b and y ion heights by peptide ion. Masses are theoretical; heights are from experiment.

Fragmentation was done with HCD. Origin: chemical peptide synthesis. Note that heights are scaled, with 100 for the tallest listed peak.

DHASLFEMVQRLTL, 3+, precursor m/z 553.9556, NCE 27
132.102=63 (y1)
233.150=30 (y2)
253.093=16 (b2)
324.130=14 (b3)
336.161=9 (b6²⁺)
365.235=14 (y6²⁺)
400.682=14 (b7²⁺)
411.162=16 (b4)
502.335=19 (y4)
524.246=30 (b5)
630.393=100 (y5)
657.817=42 (b11²⁺)
671.315=30 (b6)
714.359=21 (b12²⁺)
729.462=58 (y6)
764.882=14 (b13²⁺)
800.357=98 (b7)
860.502=33 (y7)
931.398=37 (b8)

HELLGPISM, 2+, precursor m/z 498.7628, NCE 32
150.058=60 (y1)
237.090=77 (y2)
267.109=22 (b2)
324.179=6 (b6²⁺)
380.193=35 (b3)
424.237=11 (b8²⁺)
493.277=38 (b4)
550.298=100 (b5)
647.351=10 (b6)
760.435=35 (b7)
847.467=8 (b8)

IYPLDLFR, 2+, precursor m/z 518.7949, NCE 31
175.119=3 (y1)
277.155=8 (b2)
322.187=2 (y2)
380.721=63 (y6²⁺)
435.271=12 (y3)
462.253=4 (y7²⁺)
550.298=29 (y4)
663.382=22 (y5)
760.435=100 (y6)
923.499=3 (y7)

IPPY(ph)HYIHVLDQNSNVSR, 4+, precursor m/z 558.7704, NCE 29
175.119=10 (y1)
211.144=33 (b2)
262.151=59 (y2)
361.219=67 (y3)
475.262=100 (y4)
476.895=4 (b11³⁺)
551.250=23 (b8²⁺)
562.294=58 (y5)
600.784=31 (b9²⁺)
657.326=15 (b10²⁺)
674.646=21 (y16³⁺)
676.337=21 (y6)
706.997=15 (y17³⁺)
714.839=38 (b11²⁺)
778.869=43 (b12²⁺)
835.890=18 (b13²⁺)
851.349=7 (b6)
879.406=5 (b14²⁺)
1200.560=5 (b9)

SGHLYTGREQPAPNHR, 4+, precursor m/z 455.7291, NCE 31
175.119=6 (y1)
262.140=9 (y4²⁺)
282.120=11 (b3)
312.178=4 (y2)
377.184=4 (b10³⁺)
395.204=7 (b4)
426.221=8 (y3)
501.244=5 (b9²⁺)
523.274=82 (y4)
558.267=4 (b5)
565.273=100 (b10²⁺)
581.297=2 (y10²⁺)
594.311=2 (y5)
613.799=1 (b11²⁺)
631.821=3 (y11²⁺)
649.318=3 (b12²⁺)
691.363=1 (y6)
713.353=2 (y12²⁺)
1001.480=1 (b9)

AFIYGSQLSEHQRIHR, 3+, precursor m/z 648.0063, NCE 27
175.119=3 (y1)
219.113=30 (b2)
332.197=13 (b3)
423.744=1 (y6²⁺)
531.781=3 (y8²⁺)
588.323=4 (y9²⁺)
652.353=3 (y10²⁺)
695.869=12 (y11²⁺)
724.379=64 (y12²⁺)
805.911=100 (y13²⁺)
862.453=45 (y14²⁺)
935.987=1 (y15²⁺)

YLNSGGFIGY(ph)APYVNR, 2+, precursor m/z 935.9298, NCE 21
175.119=5 (y1)
277.155=5 (b2)
289.162=17 (y2)
388.230=10 (y3)
391.198=11 (b3)
478.230=8 (b4)
535.251=5 (b5)
551.294=2 (y4)
592.273=4 (b6)
648.346=49 (y5)
719.383=29 (y6)
739.341=13 (b7)
740.835=3 (y13²⁺)
797.856=32 (y14²⁺)
852.425=26 (b8)
854.398=4 (y15²⁺)
909.446=5 (b9)
962.413=15 (y7)
1019.435=100 (y8)
1132.519=35 (y9)
1152.476=12 (b10)
1223.513=21 (b11)
1279.587=9 (y10)
1336.609=10 (y11)
1393.630=11 (y12)
1480.662=8 (y13)
1483.629=2 (b13)
1582.698=5 (b14)
1594.705=2 (y14)
1696.741=1 (b15)

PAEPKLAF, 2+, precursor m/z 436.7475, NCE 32
166.086=67 (y1)
169.097=93 (b2)
237.123=33 (y2)
298.140=53 (b3)
318.689=4 (b6²⁺)
354.208=19 (b7²⁺)
395.193=7 (b4)
478.302=16 (y4)
523.287=13 (b5)
575.355=100 (y5)
636.372=8 (b6)
704.398=12 (y6)
707.409=10 (b7)
775.435=26 (y7)

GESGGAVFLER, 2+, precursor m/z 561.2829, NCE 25
175.119=9 (y1)
187.071=61 (b2)
274.103=16 (b3)
304.162=13 (y2)
331.125=3 (b4)
388.146=5 (b5)
417.246=19 (y3)
459.183=10 (b6)
468.251=32 (y9²⁺)
558.252=12 (b7)
564.314=81 (y4)
663.382=64 (y5)
705.320=2 (b8)
734.420=21 (y6)
791.441=36 (y7)
818.404=2 (b9)
848.462=52 (y8)
935.495=100 (y9)

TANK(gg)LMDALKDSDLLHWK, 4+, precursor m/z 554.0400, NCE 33
147.113=44 (y1)
173.092=69 (b2)
287.135=14 (b3)
292.171=13 (y4²⁺)
333.192=72 (y2)
348.713=19 (y5²⁺)
381.205=9 (y9³⁺)
442.579=12 (y11³⁺)
449.743=8 (y7²⁺)
470.251=84 (y3)
507.256=16 (y8²⁺)
529.273=33 (b4)
562.296=10 (y14³⁺)
571.304=40 (y9²⁺)
583.335=38 (y4)
627.846=29 (y10²⁺)
642.357=43 (b5)
643.008=28 (y15³⁺)
658.337=12 (b11²⁺)
663.364=46 (y11²⁺)
681.023=21 (y16³⁺)
696.419=19 (y5)
720.878=100 (y12²⁺)
759.367=26 (b13²⁺)
786.398=88 (y13²⁺)
842.940=68 (y14²⁺)
898.478=31 (y7)
964.009=18 (y15²⁺)
1013.505=43 (y8)
1141.600=22 (y9)

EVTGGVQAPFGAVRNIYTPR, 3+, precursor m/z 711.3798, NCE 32
175.119=1 (y1)
229.118=13 (b2)
272.172=2 (y2)
330.166=2 (b3)
444.209=4 (b5)
509.793=1 (y8²⁺)
536.283=1 (y4)
543.277=2 (b6)
573.823=2 (y10²⁺)
647.357=3 (y11²⁺)
695.883=71 (y12²⁺)
731.402=61 (y13²⁺)
763.410=1 (y6)
795.431=100 (y14²⁺)
844.965=17 (y15²⁺)
873.476=27 (y16²⁺)
901.987=54 (y17²⁺)
930.984=4 (b18²⁺)
952.510=69 (y18²⁺)

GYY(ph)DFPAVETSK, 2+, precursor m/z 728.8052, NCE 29
147.113=3 (y1)
221.092=13 (b2)
234.145=5 (y2)
335.193=10 (y3)
464.122=20 (b3)
464.235=18 (y4)
563.304=7 (y5)
579.149=30 (b4)
634.341=8 (y6)
700.294=7 (y11²⁺)
726.217=13 (b5)
731.393=100 (y7)
878.462=23 (y8)
894.307=2 (b7)
993.489=22 (y9)
1236.518=29 (y10)

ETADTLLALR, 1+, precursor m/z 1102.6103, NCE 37
175.119=60 (y1)
231.098=8 (b2)
288.203=9 (y2)
359.240=10 (y3)
417.162=10 (b4)
472.324=10 (y4)
518.209=19 (b5)
585.408=6 (y5)
631.293=18 (b6)
686.456=100 (y6)
744.377=4 (b7)
801.483=4 (y7)
815.415=2 (b8)
872.520=4 (y8)
973.568=11 (y9)

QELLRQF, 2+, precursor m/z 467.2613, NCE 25
166.086=100 (y1)
258.108=8 (b2)
294.145=3 (y2)
338.711=8 (y5²⁺)
371.193=4 (b3)
384.722=6 (b6²⁺)
450.246=35 (y3)
563.330=29 (y4)
640.378=4 (b5)
676.414=36 (y5)
805.457=7 (y6)